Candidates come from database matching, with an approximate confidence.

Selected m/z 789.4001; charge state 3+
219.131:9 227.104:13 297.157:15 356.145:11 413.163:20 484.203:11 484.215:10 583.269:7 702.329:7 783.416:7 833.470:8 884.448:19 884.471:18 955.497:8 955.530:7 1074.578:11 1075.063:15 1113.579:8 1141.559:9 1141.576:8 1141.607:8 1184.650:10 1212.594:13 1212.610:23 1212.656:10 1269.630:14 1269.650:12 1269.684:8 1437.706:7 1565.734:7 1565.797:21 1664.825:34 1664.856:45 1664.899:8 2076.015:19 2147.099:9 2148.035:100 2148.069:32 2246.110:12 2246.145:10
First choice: unknown

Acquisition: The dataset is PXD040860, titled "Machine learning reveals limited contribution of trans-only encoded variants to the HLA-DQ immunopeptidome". Taxon: Homo sapiens. Sample conditions: run type: fraction series; strain: IHW09090; material: HLA-homozygous B lymphoblastoid cells; medium: RPMI with 15% fetal bovine serum and sodium pyruvate; extract: HLA-DQ-bound peptides (SPVL3 antibody affinity eluate); fraction: RP-HPLC fraction 21. There was no protease digestion in this experiment. Note that the instrument was TripleTOF 5600.